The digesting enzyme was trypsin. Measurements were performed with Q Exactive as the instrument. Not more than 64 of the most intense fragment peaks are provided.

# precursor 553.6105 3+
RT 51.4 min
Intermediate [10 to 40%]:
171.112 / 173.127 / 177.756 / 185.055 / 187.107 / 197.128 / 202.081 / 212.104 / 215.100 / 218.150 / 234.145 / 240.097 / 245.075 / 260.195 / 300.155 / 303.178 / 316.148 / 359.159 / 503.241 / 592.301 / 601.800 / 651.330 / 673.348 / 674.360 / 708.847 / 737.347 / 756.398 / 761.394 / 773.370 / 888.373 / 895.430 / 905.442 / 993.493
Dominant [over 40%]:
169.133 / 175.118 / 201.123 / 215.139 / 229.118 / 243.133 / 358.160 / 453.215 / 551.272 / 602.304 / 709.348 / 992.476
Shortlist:
1. IEDVTPVPTDC(+57.02)TRR, 99%
Modifications: carbamidomethylation on C11
Chemical formula: C68H115N21O25S
Monoisotopic mass: 1657.8094 Da
Mass error: +0.2 ppm
Explained intensity: 38%
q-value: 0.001
Precursor neutral mass: 1657.810 Da
Stretches of unproven order: P6-V7, P8-D10, C11-R13
Peak labels: 175.118 -> y(1), 215.139 -> a(2), 243.133 -> b(2), 316.148 -> int DVT, 358.160 -> b(3), 453.215 -> y(7)²⁺, 551.272 -> y(9)²⁺, 592.301 -> y(4), 601.800 -> y(10)²⁺, 651.330 -> y(11)²⁺, 708.847 -> y(12)²⁺, 773.370 -> y(13)²⁺